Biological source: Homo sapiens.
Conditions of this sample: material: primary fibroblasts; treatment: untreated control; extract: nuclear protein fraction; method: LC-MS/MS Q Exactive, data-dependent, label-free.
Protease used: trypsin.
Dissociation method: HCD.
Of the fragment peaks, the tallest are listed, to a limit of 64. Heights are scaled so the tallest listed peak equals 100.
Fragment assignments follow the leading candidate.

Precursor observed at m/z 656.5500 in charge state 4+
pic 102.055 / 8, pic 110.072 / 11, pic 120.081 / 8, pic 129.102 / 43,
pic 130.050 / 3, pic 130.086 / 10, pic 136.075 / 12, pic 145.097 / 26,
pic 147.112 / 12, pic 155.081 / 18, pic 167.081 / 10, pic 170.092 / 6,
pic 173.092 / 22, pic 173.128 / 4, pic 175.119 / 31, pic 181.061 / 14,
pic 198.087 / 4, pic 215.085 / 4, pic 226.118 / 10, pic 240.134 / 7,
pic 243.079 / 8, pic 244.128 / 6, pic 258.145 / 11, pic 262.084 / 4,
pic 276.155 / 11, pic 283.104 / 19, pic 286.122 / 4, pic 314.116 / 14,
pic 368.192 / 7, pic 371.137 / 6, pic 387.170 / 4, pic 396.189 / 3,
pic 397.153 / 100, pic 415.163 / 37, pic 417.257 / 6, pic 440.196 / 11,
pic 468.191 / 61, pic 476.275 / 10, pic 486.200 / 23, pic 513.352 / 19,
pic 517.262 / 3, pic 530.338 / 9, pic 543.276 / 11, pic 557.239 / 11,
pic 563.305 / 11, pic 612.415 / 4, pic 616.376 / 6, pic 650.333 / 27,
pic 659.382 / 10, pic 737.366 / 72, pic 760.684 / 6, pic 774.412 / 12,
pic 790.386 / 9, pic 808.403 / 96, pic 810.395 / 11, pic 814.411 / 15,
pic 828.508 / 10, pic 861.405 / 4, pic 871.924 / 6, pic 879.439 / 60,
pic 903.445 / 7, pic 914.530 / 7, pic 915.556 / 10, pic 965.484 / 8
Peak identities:
y_1 +K: 147.112
y_2 +E: 276.155
y_4 +SL: 476.275
y_5 +S: 563.305
y_6 +S: 650.333
y_7 +S: 737.366
y_8 +A: 808.403
y_9 +A: 879.439
y_1-NH3: 130.086
y_2-H2O: 258.145
y_8-H2O: 790.386
y_8-NH3 2+: 396.189
a_1: 129.102
imm E: 102.055
imm F: 120.081
imm Y: 136.075
Best hit: [Carbamyl]-LC[Carbamidomethyl]YVALDFEQEMAMAASSSSLEK (prob. 0.90)
Modifications: carbamylation on the N-terminus and carbamidomethylation on C2
Formula: C111H175N27O40S3
Theoretical neutral mass: 2622.1652 Da
Error: +2.2 ppm
Share of listed intensity explained: 39%
Cleavages seen: 8 of 22
From protein: POTE ankyrin domain family member I (POTEI, P0CG38)
Position in protein: 916-938
Protein's organism: Homo sapiens
Neutral mass: 2622.171 Da
Order not shown by the fragments: L1-M14, S20-L21